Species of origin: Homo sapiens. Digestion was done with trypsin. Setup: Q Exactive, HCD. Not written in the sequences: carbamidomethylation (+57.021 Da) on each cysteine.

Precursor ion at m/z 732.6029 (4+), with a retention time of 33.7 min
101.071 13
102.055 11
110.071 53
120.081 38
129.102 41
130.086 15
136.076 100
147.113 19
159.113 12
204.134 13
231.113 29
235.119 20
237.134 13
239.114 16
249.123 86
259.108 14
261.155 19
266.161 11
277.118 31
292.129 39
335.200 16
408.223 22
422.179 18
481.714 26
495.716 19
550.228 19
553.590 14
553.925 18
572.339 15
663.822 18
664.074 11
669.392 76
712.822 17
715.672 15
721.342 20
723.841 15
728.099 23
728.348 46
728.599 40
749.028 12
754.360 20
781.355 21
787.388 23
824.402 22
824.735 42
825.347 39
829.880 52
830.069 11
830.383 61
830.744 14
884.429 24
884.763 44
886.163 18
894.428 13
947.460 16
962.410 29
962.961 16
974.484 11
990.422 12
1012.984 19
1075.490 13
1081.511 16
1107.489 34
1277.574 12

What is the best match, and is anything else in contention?
EFYQVVHTHKPHFMALHCQEFGGK (prob. 0.99)

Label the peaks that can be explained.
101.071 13 imm Q
102.055 11 a1
110.071 53 imm H
120.081 38 imm F
129.102 41 y1-H2O
130.086 15 y1-NH3
136.076 100 imm Y
147.113 19 y1
159.113 12 ?
204.134 13 y2
231.113 29 ?
235.119 20 internal-PH
237.134 13 internal-VH
239.114 16 internal-HT
249.123 86 a2
259.108 14 b2-H2O
261.155 19 y3
266.161 11 internal-HK
277.118 31 b2
292.129 39 internal-YQ
335.200 16 ?
408.223 22 y4
422.179 18 ?
481.714 26 y8 2+
495.716 19 ?
550.228 19 b4-H2O
553.590 14 y14 3+
553.925 18 y14 3+ M+1
572.339 15 ?
663.822 18 ?
664.074 11 ?
669.392 76 ?
712.822 17 y12 2+
715.672 15 ?
721.342 20 y18 3+
723.841 15 ?
728.099 23 precursor-H2O 4+
728.348 46 precursor-NH3 4+
728.599 40 precursor-NH3 4+ M+1
749.028 12 ?
754.360 20 y19 3+
781.355 21 y13 2+
787.388 23 y20 3+
824.402 22 ?
824.735 42 ?
825.347 39 y7
829.880 52 y14 2+
830.069 11 y21 3+
830.383 61 y14 2+ M+1
830.744 14 ?
884.429 24 y22 3+
884.763 44 y22 3+ M+1
886.163 18 ?
894.428 13 ?
947.460 16 ?
962.410 29 y8
962.961 16 ?
974.484 11 b16-H2O 2+
990.422 12 ?
1012.984 19 y17 2+
1075.490 13 y9
1081.511 16 y18 2+
1107.489 34 ?
1277.574 12 y11

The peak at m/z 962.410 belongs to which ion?
m/z 962.410, ion y8, the last 8 residues (HCQEFGGK), charge 1+.